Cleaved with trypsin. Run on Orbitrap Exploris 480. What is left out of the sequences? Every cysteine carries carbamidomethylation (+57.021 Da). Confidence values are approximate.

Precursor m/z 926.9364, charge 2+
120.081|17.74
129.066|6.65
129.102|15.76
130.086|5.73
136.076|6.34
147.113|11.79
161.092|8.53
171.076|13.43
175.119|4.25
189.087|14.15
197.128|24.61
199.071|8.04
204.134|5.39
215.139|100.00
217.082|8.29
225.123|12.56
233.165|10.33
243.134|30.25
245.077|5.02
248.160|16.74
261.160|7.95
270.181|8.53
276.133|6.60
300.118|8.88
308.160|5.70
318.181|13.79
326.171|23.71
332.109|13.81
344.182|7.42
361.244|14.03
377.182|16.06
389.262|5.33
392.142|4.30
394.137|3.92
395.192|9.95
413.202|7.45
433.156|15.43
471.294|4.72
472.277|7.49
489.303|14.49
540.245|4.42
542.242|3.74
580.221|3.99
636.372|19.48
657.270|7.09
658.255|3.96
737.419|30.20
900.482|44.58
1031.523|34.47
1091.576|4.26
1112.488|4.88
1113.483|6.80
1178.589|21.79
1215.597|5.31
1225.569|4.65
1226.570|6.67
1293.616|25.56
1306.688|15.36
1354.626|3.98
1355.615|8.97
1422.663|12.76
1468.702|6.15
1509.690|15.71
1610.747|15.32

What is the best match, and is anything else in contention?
{"EITSEDFMYTFQLTK": "99%"}

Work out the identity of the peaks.
120.081 imm. F | 129.102 y1-H2O | 130.086 y1-NH3 | 136.076 imm. Y | 147.113 y1 | 161.092 internal-TS-CO | 171.076 internal-TS-H2O | 189.087 internal-TS | 199.071 internal-SE-H2O | 215.139 a2 | 217.082 internal-SE | 225.123 b2-H2O | 243.134 b2 | 245.077 internal-ED | 248.160 y2 | 276.133 internal-FQ | 326.171 b3-H2O | 332.109 internal-SED | 344.182 b3 | 361.244 y3 | 377.182 internal-TFQ | 392.142 internal-EDF | 413.202 b4-H2O | 433.156 internal-TSED | 471.294 y4-H2O | 472.277 y4-NH3 | 489.303 y4 | 540.245 internal-YTFQ | 542.242 b5-H2O | 636.372 y5 | 657.270 b6-H2O | 737.419 y6 | 900.482 y7 | 1031.523 y8 | 1178.589 y9 | 1293.616 y10 | 1422.663 y11 | 1509.690 y12 | 1610.747 y13

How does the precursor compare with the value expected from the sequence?
From the calculated m/z, 926.9373, an error of -1.0 ppm follows.

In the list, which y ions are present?
y1, y2, y3, y4, y5, y6, y7, y8, y9, y10, y11, y12 and y13.

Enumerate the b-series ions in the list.
b2 and b3.